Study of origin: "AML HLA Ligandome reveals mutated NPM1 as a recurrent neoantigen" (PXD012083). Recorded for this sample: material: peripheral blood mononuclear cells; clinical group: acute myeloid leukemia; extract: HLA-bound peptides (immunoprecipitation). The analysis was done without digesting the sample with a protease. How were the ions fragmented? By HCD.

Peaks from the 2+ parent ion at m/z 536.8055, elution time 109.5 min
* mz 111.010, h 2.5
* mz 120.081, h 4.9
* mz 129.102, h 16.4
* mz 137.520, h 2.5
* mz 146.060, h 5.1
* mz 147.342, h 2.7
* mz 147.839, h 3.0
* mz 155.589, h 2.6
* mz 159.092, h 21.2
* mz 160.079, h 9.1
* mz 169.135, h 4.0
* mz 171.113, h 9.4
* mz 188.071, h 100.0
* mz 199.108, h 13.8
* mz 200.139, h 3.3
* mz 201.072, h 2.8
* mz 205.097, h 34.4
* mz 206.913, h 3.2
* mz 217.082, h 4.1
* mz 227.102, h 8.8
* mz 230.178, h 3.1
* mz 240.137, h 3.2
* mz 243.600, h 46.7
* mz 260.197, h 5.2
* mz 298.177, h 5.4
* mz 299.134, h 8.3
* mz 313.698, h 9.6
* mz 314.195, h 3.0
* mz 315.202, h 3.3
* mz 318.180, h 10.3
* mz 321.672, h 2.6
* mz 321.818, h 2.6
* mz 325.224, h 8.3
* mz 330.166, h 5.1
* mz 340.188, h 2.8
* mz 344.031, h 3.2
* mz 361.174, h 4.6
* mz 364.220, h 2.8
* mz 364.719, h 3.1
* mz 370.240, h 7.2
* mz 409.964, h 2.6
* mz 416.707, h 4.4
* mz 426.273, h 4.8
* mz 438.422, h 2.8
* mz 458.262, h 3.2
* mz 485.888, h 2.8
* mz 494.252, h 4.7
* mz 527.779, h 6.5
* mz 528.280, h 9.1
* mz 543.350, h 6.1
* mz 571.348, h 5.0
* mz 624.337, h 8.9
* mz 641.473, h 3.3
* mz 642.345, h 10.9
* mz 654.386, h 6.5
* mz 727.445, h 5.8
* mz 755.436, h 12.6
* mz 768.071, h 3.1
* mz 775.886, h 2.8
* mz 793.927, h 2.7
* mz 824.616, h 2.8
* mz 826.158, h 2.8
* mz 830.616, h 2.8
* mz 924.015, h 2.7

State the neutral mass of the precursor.
That works out to 1071.596 Da: (m/z − 1.00728) × 2.

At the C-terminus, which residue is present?
Residue: tryptophan (W).

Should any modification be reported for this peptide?
No, none to report.

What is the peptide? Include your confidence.
TPVKSELLW
Conf.: 0.99

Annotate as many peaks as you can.
y1 (205.097), y2 (318.180), b2 (199.108), b3 (298.177), b4 (426.273), b6 (642.345), b6(2+) (321.672), b7 (755.436), b6-H2O (624.337), a2 (171.113), internal VKS (315.202), internal PVK (325.224), internal SEL (330.166), internal KSEL (458.262), internal PVKSEL (654.386), imm W (159.092)

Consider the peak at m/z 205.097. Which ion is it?
The signal at m/z 205.097 is annotated y1: the last residue (W), charge 1+.

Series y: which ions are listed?
y1 and y2.

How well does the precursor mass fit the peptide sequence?
Error 0.0 ppm vs. calculated m/z 536.8055.